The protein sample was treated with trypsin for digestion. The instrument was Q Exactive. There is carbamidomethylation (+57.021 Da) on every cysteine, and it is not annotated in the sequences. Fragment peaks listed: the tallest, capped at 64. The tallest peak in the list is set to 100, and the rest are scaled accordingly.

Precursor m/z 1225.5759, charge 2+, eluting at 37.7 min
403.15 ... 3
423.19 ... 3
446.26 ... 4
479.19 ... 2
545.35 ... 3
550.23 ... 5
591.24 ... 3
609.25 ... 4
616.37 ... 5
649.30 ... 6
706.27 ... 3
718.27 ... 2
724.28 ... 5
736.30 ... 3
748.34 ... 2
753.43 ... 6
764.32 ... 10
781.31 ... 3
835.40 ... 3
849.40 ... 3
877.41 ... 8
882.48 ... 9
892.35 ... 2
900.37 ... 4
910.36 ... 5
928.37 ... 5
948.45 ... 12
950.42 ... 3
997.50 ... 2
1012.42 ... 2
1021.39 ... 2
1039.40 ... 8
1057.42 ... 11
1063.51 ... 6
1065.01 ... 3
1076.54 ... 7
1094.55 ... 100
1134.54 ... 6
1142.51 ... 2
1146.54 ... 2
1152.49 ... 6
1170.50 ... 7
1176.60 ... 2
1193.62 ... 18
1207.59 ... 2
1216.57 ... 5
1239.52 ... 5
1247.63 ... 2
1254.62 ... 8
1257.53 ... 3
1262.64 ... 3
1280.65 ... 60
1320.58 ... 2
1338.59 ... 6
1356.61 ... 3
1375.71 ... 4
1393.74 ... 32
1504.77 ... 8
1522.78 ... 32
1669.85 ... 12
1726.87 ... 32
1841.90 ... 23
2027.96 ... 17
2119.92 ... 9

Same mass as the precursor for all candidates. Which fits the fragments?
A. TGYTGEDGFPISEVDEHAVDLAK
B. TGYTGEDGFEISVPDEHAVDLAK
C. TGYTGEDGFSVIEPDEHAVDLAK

TGYTGEDGFEISVPDEHAVDLAK, choice B. Ion matches (b and y): 18 for A, 26 for B and 20 for C.

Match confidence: near certain, 99%
Peak labels:
y4	446.26
y6	616.37
y7	753.43
y8	882.48
y9	997.50
y10	1094.55
y11	1193.62
y12	1280.65
y13	1393.74
y14	1522.78
y15	1669.85
y16	1726.87
y17	1841.90
y19	2027.96
y20 2+	1065.01
y21 2+	1146.54
b4	423.19
b6	609.25
b7	724.28
b8	781.31
b9	928.37
b10	1057.42
b11	1170.50
b12	1257.53
b13	1356.61
b20	2119.92
y10-H2O	1076.54
y11-NH3	1176.60
y12-H2O	1262.64
y14-H2O	1504.77
b6-H2O	591.24
b7-H2O	706.27
b9-H2O	910.36
b10-H2O	1039.40
b11-H2O	1152.49
b12-H2O	1239.52
b13-H2O	1338.59
a9	900.37
a11	1142.51
precursor-H2O 2+	1216.57
int. TGED	403.15
int. PDEH	479.19
int. PDEHA	550.23
int. PDEHAV	649.30